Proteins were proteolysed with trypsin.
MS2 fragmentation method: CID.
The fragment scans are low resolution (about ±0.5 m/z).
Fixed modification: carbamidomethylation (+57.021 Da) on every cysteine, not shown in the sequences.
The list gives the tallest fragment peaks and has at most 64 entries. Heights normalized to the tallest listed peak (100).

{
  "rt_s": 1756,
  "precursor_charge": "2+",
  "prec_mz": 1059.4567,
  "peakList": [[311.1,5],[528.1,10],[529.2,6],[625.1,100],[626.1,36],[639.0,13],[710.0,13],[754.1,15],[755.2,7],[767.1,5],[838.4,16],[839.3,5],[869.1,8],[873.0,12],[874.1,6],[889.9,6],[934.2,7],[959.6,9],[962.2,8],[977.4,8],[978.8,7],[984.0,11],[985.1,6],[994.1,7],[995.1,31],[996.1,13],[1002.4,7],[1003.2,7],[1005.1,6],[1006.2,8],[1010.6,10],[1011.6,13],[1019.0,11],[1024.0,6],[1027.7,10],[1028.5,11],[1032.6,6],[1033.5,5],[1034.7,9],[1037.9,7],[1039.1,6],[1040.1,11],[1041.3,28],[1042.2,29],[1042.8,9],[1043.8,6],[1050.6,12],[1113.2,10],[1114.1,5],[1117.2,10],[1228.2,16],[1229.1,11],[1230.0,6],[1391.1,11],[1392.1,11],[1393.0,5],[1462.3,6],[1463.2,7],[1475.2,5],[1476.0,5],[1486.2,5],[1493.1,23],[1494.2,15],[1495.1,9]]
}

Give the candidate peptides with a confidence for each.
QAQAQEAYDEDDEPPGAQR
Conf.: 99%

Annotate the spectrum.
y(5) 528.1, y(6) 625.1, y(6) 13C 626.1, b(6)-NH3 639.0, b(7)-NH3 710.0, y(7) 754.1, y(7) 13C 755.2, y(8) 869.1, b(8)-NH3 873.0, b(8)-NH3 13C 874.1, b(8) 889.9, y(17)^2 959.6, y(9) 984.0, y(9) 13C 985.1, y(18)^2 995.1, b(9) 1005.1, y(10) 1113.2, y(10) 13C 1114.1, b(10)-NH3 1117.2, y(11) 1228.2, y(11) 13C 1229.1, y(12) 1391.1, y(12) 13C 1392.1, y(13) 1462.3, b(13)-H2O 1475.2, b(13) 1493.1, b(13) 13C 1494.2

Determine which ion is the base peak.
m/z 625.1 = y(6); the last 6 residues (PPGAQR), charge 1+.